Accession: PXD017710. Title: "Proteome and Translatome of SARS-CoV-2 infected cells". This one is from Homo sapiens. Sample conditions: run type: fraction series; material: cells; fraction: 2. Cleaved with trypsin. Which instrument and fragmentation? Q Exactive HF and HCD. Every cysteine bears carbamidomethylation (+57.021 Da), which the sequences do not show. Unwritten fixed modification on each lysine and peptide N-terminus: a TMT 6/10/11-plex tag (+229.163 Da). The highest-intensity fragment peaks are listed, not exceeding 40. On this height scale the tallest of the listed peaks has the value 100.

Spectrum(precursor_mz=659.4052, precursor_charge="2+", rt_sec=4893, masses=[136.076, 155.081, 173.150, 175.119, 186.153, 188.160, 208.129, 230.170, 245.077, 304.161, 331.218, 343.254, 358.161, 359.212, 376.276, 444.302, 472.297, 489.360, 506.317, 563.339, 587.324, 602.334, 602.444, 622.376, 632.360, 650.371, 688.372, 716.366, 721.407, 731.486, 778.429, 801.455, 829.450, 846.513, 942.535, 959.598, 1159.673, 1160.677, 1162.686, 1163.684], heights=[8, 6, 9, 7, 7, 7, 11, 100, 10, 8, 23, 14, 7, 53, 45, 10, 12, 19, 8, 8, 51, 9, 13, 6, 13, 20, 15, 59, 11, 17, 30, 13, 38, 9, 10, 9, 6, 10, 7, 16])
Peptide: EIDELIK (90%) or ELDELLK (10%)
Chemical formula: C54[13C]8H106N10[15N]2O18 | Monoisotopic mass: 1316.7957 Da | Error: +0.1 ppm | Share of listed intensity explained: 70% | Backbone bonds with an ion: 6 of 6 | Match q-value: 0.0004 | Observed mass: 1316.796 Da
Fragment assignments under the best match:
whole tag 230.170
internal-DE 245.077
a1 331.218
internal-IDE 358.161
b1 359.212
y1 376.276
a2 444.302
b2 472.297
y2 489.360
b3 587.324
y3 602.444
a4 688.372
b4 716.366
y4 731.486
a5 801.455
b5 829.450
y5 846.513
b6 942.535
y6 959.598